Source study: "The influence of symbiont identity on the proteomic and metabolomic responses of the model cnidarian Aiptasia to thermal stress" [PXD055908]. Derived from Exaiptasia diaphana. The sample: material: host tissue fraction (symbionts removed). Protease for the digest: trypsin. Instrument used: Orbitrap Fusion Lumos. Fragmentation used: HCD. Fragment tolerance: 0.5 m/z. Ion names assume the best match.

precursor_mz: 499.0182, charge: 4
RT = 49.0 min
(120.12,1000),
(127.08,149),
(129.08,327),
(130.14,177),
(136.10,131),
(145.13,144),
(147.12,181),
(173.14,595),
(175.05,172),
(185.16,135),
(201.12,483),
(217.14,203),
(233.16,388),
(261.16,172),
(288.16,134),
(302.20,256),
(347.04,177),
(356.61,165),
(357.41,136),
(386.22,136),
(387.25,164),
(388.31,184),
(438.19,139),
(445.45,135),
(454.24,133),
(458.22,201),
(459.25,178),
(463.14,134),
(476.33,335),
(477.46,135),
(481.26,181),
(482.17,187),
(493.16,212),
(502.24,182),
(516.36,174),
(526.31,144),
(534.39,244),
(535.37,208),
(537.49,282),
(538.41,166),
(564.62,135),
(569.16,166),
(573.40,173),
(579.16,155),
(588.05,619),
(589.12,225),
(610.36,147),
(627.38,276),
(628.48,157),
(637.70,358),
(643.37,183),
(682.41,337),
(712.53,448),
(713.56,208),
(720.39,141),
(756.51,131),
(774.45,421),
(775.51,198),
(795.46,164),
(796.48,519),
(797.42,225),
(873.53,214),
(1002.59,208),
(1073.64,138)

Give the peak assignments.
y1 +K 147.12
y5 526.31
y6 +T 627.38
y7 +F 774.45
y8 +V 873.53
y9 +E 1002.59
y10 +A 1073.64
y10(2+) 537.49
y11(2+) +T 588.05
y12(2+) +V 637.70
b2 +FL 261.16
b4 +SQ 476.33
b5 +P 573.40
b6 +F 720.39
y1-H2O 129.08
b4-H2O 458.22
a2 233.16
immonium F 120.12
b4 iso1 477.46
y7 iso1 775.51

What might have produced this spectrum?
  FLSQPFVTAEVFTGHKGK - firm

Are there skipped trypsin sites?
Missed cleavage count: 1; located after K16.

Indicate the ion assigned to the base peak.
The signal at m/z 120.12 corresponds to immonium F, namely the immonium ion of phenylalanine.